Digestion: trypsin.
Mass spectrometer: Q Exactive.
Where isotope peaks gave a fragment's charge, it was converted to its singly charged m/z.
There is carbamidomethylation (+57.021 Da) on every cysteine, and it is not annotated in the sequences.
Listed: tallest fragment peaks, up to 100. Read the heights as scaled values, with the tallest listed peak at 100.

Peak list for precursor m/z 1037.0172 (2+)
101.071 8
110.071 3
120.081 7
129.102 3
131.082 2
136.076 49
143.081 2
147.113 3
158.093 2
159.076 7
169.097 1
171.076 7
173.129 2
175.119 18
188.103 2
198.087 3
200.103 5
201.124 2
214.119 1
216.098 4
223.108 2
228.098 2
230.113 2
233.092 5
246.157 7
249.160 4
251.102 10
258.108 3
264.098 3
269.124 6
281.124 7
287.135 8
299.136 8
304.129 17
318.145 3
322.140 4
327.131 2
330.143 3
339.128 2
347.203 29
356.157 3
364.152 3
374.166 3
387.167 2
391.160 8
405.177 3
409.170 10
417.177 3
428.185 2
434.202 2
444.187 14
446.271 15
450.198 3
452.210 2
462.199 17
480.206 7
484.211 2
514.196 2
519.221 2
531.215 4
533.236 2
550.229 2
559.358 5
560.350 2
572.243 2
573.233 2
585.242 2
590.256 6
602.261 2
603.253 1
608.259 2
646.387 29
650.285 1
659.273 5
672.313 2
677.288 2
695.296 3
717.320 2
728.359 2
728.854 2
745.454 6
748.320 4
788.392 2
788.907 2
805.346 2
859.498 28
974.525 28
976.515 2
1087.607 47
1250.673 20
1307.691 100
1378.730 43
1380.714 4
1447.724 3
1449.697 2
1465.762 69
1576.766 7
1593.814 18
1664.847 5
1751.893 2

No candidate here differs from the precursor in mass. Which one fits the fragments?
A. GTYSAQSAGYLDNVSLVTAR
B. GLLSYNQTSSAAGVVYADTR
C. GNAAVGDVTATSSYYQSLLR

GTYSAQSAGYLDNVSLVTAR, option A.

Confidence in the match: 99%
Annotated peaks: Q immonium (101.071); a2 (131.082); Y immonium (136.076); y1-NH3 (158.093); b2 (159.076); int(SL-CO) (173.129); y1 (175.119); int(QS-CO) (188.103); int(QS-H2O) (198.087); int(AQ) (200.103); int(SL) (201.124); int(NV) (214.119); int(QS) (216.098); int(YS-CO) (223.108); int(YS-H2O) (233.092); y2 (246.157); int(YS) (251.102); int(SAQ-H2O) (269.124); int(SAQ) (287.135); b3-H2O (304.129); b3 (322.140); y3 (347.203); int(SAQS) (374.166); b4-H2O (391.160); b4 (409.170); y4 (446.271); int(YSAQ) (450.198); a5 (452.210); b5-H2O (462.199); b5 (480.206); y5 (559.358); b6-H2O (590.256); y6 (646.387); b7-H2O (677.288); b7 (695.296); y7 (745.454); b8-H2O (748.320); y15-NH3++ (788.907); b9-H2O (805.346); y8 (859.498); y9 (974.525); y10 (1087.607); y11 (1250.673); y12 (1307.691); y13 (1378.730); y14 (1465.762); y15 (1593.814); y16 (1664.847); y17 (1751.893)